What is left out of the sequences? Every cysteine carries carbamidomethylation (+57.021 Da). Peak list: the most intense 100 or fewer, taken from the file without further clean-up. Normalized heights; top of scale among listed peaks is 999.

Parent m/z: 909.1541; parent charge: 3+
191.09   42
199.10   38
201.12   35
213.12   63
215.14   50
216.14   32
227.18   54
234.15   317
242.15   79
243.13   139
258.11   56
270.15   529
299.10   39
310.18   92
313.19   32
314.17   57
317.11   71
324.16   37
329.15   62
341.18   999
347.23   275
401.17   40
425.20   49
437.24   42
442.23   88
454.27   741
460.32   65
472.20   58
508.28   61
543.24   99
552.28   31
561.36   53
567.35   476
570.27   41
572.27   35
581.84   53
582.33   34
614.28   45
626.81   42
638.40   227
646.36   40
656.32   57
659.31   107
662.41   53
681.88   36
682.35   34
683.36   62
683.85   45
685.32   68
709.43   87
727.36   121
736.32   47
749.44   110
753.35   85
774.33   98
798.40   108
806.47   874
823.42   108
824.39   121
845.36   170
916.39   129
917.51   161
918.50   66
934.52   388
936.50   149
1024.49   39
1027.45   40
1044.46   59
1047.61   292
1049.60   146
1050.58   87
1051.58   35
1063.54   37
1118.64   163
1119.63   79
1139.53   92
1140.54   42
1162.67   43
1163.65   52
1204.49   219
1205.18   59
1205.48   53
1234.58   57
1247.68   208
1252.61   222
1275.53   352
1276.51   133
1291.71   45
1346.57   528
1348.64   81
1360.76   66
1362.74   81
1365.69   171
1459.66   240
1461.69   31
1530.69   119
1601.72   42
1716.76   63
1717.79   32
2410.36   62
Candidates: {"DSNPPELASLDLLLEALQGSTTIISK": 0.99}
Calculated monoisotopic mass: 2724.4433 Da
Precursor mass error: -1.0 ppm
Share of listed intensity explained: 34%
Bond coverage: 18 of 25
Observed mass: 2724.440 Da
Order not shown by the fragments: D1-N3, P4-L7, S9-L10, S25-K26
Fragment matches: y2 = 234.15; y3 = 347.23; y4 = 460.32; y5 = 561.36; y6 = 662.41; y7 = 749.44; y8 = 806.47; y9 = 934.52; y10 = 1047.61; y11 = 1118.64; y12 = 1247.68; y13 = 1360.76; y23^2 = 1205.18; b3 = 317.11; b7 = 753.35; b8 = 824.39; b10 = 1024.49; b11 = 1139.53; b12 = 1252.61; b13 = 1365.69; y2-18 = 216.14; y9-17 = 917.51; b3-18 = 299.10; b7-17 = 736.32; b13-17 = 1348.64; int(ALQ) = 313.19; int(ELA) = 314.17; int(PPE) = 324.16; int(PPEL) = 437.24; int(EALQ) = 442.23; int(PPELA) = 508.28

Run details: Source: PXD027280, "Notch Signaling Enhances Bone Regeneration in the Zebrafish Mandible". The sample comes from Danio rerio. Sample details: material: regenerating mandible tissue. Cleavage enzyme: trypsin. These spectra were measured on Q Exactive HF. Fragment peaks have been charge-reduced to 1+ wherever their charge could be determined.